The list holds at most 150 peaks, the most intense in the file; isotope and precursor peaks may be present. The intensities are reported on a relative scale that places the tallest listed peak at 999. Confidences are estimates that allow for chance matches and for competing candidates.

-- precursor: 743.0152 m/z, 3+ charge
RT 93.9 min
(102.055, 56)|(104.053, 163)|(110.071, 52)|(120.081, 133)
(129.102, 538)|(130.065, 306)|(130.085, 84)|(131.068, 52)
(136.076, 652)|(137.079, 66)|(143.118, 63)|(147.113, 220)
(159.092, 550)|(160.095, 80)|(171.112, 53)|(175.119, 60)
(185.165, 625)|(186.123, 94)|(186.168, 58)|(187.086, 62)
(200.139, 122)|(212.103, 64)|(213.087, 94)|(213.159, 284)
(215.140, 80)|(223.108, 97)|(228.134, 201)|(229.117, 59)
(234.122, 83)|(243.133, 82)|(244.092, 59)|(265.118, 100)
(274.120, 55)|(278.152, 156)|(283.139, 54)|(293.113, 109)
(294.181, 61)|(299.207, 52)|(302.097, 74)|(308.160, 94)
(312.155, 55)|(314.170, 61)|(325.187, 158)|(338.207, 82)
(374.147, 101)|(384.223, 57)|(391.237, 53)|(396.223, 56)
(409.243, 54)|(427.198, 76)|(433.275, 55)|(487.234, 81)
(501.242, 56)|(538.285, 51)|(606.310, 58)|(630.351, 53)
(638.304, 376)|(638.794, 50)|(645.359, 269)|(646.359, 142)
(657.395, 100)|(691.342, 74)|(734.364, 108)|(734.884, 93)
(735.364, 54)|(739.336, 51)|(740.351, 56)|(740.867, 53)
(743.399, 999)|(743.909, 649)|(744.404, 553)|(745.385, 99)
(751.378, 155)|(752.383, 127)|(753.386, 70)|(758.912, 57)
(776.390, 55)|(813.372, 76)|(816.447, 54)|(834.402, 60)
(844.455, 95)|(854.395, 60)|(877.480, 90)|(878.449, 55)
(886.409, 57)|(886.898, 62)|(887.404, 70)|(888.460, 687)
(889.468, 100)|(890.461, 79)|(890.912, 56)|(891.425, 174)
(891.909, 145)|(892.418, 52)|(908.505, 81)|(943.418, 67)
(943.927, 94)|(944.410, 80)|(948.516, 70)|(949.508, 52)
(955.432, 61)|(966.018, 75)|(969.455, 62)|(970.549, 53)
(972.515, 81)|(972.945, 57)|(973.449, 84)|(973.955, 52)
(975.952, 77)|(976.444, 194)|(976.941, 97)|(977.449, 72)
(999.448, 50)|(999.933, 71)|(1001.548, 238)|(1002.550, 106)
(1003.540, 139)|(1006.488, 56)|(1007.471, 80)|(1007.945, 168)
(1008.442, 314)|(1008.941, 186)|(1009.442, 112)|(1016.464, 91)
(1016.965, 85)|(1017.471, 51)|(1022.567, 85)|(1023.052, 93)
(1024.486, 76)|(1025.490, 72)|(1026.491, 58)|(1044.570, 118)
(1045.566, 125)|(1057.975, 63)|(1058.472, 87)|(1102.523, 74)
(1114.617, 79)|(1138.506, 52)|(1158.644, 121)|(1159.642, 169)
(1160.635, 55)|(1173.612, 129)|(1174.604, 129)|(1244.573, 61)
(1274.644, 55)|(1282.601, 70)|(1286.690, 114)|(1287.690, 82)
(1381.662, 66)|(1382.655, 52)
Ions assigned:
y1 +K	147.113
y2 +M	278.152
y3 +I	391.237
y14 2+	886.409
y15 2+ +N	943.418
y16 2+ +E	1007.945
b2 +IV	213.159
y1-H2O	129.102
y1-NH3	130.085
b11-NH3 2+	638.794
a2	185.165
immonium E	102.055
immonium M	104.053
immonium F	120.081
immonium W	159.092
immonium W M+1	160.095
a2 M+1	186.168
y15 2+ M+1	943.927
y16 2+ M+1	1008.442
y16 2+ M+2	1008.941
y16 2+ M+3	1009.442
Leading candidate: IVENFM(ox)ESGNRPEWMIMK
Confidence: low, 60%
Not ruled out: IVENFMESGNRPEWM(ox)IMK (very low, 30%)
These differ only in where the modification sits.
Observed mass: 2226.024 Da
Probable co-eluting peptide: GAVVGVIDINETVAK, 2+, precursor 742.92. Ions: b3 228.134, b5 384.223, y8 889.468, y9 1002.550

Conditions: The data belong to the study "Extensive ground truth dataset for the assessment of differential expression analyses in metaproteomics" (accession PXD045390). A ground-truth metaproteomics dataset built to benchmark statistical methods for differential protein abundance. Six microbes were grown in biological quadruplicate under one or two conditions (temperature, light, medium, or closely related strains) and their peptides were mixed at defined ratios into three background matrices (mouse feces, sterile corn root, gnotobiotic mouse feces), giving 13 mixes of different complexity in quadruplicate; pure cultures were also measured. FASP (pure cultures, matrix 1) or S-Trap (matrices 2, 3) lysis and tryptic digestion, C18 desalting; peptides mixed at defined ratios; 1 µg on 75 cm C18 nanoLC, 140 min gradient, Orbitrap Exploris 480 DDA top15. Digestion protease: trypsin. The mass spectrometer used was Orbitrap Exploris 480, with HCD as the fragmentation method.